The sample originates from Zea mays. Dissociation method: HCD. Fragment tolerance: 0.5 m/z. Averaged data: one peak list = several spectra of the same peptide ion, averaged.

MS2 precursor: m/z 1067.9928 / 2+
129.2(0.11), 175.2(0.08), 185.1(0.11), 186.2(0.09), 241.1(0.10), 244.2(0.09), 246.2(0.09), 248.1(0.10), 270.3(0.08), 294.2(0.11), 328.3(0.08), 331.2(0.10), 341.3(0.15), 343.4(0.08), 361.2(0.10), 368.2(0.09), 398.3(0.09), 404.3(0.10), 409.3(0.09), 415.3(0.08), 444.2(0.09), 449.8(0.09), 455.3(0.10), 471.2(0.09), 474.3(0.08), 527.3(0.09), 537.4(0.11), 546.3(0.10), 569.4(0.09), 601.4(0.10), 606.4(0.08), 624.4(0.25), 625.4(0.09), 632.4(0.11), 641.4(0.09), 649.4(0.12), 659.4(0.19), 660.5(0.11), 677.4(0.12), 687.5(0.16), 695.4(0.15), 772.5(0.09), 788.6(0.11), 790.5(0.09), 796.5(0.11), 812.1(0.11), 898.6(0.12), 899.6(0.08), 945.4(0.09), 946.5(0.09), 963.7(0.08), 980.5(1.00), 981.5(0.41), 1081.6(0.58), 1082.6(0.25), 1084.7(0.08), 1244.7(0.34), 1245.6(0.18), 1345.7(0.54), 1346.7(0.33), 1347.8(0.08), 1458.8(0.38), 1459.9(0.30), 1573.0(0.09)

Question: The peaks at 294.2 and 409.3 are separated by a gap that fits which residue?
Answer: The peaks are 115.1 apart, matching aspartate (D) with residue mass 115.0.

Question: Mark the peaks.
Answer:
mz,ion
294.2,y2 +FK
409.3,y3 +D
537.4,y4 +Q
624.4,y5 +S
695.4,y6 +A
796.5,y7 +T
980.5,y9 +PS
1081.6,y10 +T
1244.7,y11 +Y
1345.7,y12 +T
1458.8,y13 +I
186.2,b3 +GAG
404.3,b5 +MS
790.5,b8 +C(+57.02)II
606.4,y5-H2O
546.3,b6-H2O
659.4,b7-H2O
772.5,b8-H2O
649.4,a7
129.2,b2 or y1-H2O
677.4,b7 or y6-H2O
625.4,y5 isotope
981.5,y9 isotope
1082.6,y10 isotope
1245.6,y11 isotope
1346.7,y12 isotope
1459.9,y13 isotope

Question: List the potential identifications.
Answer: GAGMSC(+57.02)IITYTPSTASQDFK [very strong, 99%]